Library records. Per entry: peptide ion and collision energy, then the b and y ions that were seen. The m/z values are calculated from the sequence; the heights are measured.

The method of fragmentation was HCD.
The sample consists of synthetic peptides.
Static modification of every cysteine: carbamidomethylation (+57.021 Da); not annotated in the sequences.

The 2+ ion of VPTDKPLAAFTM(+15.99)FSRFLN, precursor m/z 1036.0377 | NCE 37
133.061 7% <y1>
197.128 100% <b2>
298.176 41% <b3>
413.203 91% <b4>
541.298 77% <b5>
549.314 16% <y4>
636.346 23% <y5>
638.351 11% <b6>
751.435 11% <b7>
783.415 20% <y6>
822.472 14% <b8>
893.509 7% <b9>
930.450 7% <y7>
986.503 5% <y17++>
1031.498 11% <y8>
1178.566 11% <y9>
1249.603 18% <y10>
1320.641 14% <y11>
1433.725 9% <y12>
1530.777 34% <y13>

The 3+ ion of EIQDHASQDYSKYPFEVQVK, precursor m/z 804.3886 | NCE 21
505.271 14% <y8++>
694.366 29% <y11++>
701.815 14% <b12++>
783.347 100% <b13++>
846.472 86% <y7>
1009.535 29% <y8>
1085.016 14% <y18++>

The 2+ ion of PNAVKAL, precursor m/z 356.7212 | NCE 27
132.102 42% <y1>
203.139 32% <y2>
212.103 60% <b2>
283.140 55% <b3>
291.174 39% <b6++>
331.234 87% <y3>
382.208 36% <b4>
430.302 24% <y4>
501.340 43% <y5>
510.303 10% <b5>
581.341 15% <b6>
615.382 100% <y6>

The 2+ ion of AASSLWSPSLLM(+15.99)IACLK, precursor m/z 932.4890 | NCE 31
143.081 16% <b2>
147.113 14% <y1>
230.114 14% <b3>
260.197 11% <y2>
317.146 16% <b4>
420.228 22% <y3>
430.230 23% <b5>
491.265 39% <y4>
581.322 28% <y10++>
604.349 20% <y5>
616.309 20% <b6>
624.838 5% <y11++>
703.341 19% <b7>
751.384 17% <y6>
864.468 17% <y7>
977.552 6% <y8>
1064.584 11% <y9>
1161.637 100% <y10>
1248.669 72% <y11>
1434.748 44% <y12>
1444.750 6% <b14>
1547.832 8% <y13>

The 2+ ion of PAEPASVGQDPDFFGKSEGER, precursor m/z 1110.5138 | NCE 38
169.097 63% <b2>
175.119 14% <y1>
298.140 47% <b3>
304.162 2% <y2>
361.183 22% <y3>
395.193 6% <b4>
466.230 8% <b5>
490.226 6% <y4>
553.262 6% <b6>
577.258 16% <y5>
634.799 5% <y11++>
652.330 1% <b7>
705.353 5% <y6>
762.374 17% <y7>
784.852 1% <y14++>
877.903 1% <y16++>
909.442 13% <y8>
961.948 2% <y18++>
1056.511 45% <y9>
1171.538 4% <y10>
1268.591 100% <y11>
1383.618 7% <y12>
1511.676 2% <y13>
1568.698 14% <y14>
1667.766 2% <y15>
1754.798 2% <y16>
1825.835 1% <y17>
1922.888 2% <y18>